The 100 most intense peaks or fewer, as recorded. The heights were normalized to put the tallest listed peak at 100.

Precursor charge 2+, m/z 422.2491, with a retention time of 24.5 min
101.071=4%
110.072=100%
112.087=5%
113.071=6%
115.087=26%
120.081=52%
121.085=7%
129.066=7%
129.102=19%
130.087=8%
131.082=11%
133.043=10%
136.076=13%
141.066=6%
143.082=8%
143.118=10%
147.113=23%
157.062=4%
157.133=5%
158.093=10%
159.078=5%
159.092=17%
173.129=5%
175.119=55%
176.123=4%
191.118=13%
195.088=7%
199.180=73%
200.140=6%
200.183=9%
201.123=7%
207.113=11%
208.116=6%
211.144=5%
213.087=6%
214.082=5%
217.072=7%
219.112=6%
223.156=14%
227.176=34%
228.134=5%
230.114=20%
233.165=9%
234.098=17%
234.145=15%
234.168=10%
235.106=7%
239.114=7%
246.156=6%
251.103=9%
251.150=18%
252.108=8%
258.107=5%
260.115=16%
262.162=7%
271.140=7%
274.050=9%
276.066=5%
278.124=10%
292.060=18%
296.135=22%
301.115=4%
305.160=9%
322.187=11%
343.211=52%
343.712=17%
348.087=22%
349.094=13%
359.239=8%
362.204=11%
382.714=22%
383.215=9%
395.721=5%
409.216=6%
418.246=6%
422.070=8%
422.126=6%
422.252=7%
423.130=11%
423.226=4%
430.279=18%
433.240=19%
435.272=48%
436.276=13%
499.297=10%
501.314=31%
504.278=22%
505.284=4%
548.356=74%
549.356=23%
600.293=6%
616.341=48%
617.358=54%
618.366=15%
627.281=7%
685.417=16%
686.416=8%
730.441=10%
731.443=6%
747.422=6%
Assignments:
  175.119 y1 +R
  322.187 y2 +F
  435.272 y3 +L
  548.356 y4 +L
  685.417 y5 +H
  343.211 y5 2+
  159.078 b2 +GT
  296.135 b3 +H
  409.216 b4 +L
  158.093 y1-NH3
  305.160 y2-NH3
  418.246 y3-NH3
  141.066 b2-H2O
  278.124 b3-H2O
  131.082 a2
  110.072 imm. H
  112.087 imm. R-NH3
  120.081 imm. F
  121.085 imm. F isotope
  176.123 y1 isotope
  343.712 y5 2+ isotope
  436.276 y3 isotope
  549.356 y4 isotope
  686.416 y5 isotope
Putative IDs:
  GTHLLFR: 0.90
Modified residues: none | Elemental formula: C39H62N12O9 | Theoretical neutral mass: 842.4763 Da | Cleavages seen: 5 of 6 | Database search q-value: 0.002 | Observed mass: 842.484 Da | Order taken from the database: G1-T2
Likely interfering peptide: GGIDAAIAR, 2+, precursor 422.24. Ions: b3 228.134, y2 246.156, y3 359.239, y4 430.279, y5 501.314, y6 616.341

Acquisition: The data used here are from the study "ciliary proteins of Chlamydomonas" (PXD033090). Organism: Chlamydomonas reinhardtii. Sample details: strain: 21gr (CC-1690, mt+); genotype: wild type; material: cilia. Enzymatic digestion was performed using trypsin. Instrument: Q Exactive HF; fragmentation: HCD.